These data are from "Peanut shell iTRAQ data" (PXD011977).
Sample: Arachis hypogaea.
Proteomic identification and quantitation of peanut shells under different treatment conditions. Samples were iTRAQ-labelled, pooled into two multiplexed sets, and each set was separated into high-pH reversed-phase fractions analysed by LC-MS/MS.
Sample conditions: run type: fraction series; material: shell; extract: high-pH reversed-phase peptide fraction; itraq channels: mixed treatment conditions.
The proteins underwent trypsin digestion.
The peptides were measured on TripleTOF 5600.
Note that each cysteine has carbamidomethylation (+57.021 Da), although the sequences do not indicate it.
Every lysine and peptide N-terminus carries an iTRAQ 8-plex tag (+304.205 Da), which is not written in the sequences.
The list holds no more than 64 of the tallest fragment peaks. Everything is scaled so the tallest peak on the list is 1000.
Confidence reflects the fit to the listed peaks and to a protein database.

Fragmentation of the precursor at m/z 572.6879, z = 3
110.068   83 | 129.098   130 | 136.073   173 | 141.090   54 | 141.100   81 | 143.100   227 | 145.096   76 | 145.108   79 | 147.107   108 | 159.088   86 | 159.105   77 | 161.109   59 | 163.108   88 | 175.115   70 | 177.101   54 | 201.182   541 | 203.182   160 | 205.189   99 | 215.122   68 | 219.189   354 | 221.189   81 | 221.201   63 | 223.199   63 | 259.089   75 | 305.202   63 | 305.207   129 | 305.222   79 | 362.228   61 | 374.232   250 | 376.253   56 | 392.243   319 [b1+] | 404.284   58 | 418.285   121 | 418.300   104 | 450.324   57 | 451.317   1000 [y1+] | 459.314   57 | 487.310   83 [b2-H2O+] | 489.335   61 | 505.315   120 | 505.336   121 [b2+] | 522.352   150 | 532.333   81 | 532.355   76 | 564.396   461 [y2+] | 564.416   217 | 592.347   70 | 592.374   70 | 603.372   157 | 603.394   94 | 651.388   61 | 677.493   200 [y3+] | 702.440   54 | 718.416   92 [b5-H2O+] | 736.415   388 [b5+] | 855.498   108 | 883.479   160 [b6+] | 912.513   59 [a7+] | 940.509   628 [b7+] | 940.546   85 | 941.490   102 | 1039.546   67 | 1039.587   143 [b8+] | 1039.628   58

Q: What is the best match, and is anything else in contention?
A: SISSGFGVLLK 99%

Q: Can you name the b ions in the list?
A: b1, b2, b5, b6, b7 and b8.

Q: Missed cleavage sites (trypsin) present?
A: No.

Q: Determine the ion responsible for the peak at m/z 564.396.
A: m/z 564.396 represents y2+, namely the last 2 residues (LK), charge 1+.

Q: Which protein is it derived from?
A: Mitochondrial phosphate carrier protein (Ahy_B06g084556, A0A444YS77), residues 109 to 119.